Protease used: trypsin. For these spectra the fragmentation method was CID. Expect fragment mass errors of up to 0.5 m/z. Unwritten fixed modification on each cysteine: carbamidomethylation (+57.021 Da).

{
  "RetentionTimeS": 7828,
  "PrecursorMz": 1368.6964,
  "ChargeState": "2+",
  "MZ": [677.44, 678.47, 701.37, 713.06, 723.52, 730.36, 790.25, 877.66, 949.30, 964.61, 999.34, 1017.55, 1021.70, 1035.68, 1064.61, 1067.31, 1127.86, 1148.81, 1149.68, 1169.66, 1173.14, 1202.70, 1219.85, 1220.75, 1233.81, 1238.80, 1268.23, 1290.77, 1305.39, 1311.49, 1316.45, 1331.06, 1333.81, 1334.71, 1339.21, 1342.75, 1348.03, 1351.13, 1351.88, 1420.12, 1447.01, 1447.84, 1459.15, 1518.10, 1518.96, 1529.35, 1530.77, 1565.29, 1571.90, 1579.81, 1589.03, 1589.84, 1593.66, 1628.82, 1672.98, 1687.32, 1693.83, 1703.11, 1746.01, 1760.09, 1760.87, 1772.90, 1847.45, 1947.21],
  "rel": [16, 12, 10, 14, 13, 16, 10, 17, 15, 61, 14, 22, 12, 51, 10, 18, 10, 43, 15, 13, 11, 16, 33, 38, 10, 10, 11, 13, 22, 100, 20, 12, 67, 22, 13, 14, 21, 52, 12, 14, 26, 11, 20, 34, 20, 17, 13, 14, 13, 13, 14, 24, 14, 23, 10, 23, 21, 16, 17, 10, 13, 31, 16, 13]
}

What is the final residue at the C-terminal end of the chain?
It is lysine (K).

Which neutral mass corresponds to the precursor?
Neutral mass = 2 × (m/z − 1.00728) = 2735.378 Da.

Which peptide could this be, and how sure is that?
DKATSNICSNQALNALASSIAMSALGK - 0.90

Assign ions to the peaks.
677.44	y7
730.36	b7
877.66	y9
964.61	y10
1035.68	y11
1148.81	y12
1149.68	y12 13C
1202.70	b11-17
1219.85	y13
1290.77	b12
1311.49	y26(2+)
1333.81	y14
1334.71	y14 13C
1447.01	y15
1447.84	y15 13C
1518.10	y16
1518.96	y16 13C
1571.90	b15-17
1589.03	b15
1760.09	y18
1772.90	b17
1947.21	b19

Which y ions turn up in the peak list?
y7, y9, y10, y11, y12, y13, y14, y15, y16, y18 and y26.